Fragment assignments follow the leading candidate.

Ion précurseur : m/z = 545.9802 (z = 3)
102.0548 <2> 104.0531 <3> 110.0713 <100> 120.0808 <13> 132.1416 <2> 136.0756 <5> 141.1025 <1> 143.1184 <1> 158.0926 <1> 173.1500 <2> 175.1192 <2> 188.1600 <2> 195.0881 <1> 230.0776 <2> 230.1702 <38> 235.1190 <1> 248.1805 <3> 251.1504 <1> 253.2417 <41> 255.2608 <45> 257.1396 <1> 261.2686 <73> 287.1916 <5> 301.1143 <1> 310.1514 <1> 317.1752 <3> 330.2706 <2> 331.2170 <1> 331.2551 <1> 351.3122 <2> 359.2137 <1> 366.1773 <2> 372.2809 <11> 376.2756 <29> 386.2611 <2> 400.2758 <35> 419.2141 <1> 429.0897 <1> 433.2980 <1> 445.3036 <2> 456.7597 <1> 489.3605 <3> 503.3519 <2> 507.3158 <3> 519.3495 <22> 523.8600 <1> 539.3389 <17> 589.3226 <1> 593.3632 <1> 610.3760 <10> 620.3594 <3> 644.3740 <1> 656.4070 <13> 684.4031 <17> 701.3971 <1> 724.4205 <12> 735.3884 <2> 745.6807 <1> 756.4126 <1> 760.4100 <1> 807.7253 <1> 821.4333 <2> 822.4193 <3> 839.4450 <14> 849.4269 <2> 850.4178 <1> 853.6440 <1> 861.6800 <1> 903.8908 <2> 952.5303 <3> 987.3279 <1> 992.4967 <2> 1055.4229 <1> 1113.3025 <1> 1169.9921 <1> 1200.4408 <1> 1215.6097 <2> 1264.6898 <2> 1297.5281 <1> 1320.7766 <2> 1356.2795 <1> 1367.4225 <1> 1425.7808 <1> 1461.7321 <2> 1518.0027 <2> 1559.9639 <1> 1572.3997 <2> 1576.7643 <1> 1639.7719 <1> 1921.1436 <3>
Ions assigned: 376.28: y1 | 539.34: y2 | 610.38: y3 | 724.42: y4 | 839.45: y5 | 952.53: y6 | 287.19: b1 | 400.28: b2 | 684.40: b4 | 456.76: b6^2 | 821.43: y5-H2O | 822.42: y5-NH3 | 372.28: a2 | 519.35: a3 | 656.41: a4 | 230.08: int. DN | 251.15: int. HL | 301.11: int. DNA | 366.18: int. HLD | 110.07: Imm-H | 120.08: Imm-F | 136.08: Imm-Y | 230.17: intact tag
First choice: [TMT6plex]-GLFHLDNAYK[TMT6plex] - very strong, 99%
Formula: C71[13C]8H120N16[15N]2O19; Error: +0.1 ppm; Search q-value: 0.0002; Precursor neutral mass: 1634.919 Da

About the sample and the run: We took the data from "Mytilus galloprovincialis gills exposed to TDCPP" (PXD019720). Sample species: Mytilus galloprovincialis. Experimental condition: run type: fraction series; material: gills; mixed conditions: control, solvent control (acetone) and TDCPP 10 µg/L at 7 and 28 days; extract: high pH reversed-phase peptide fraction; fraction: fraction 7. The protease used was trypsin. Spectrometer: LTQ Orbitrap Elite.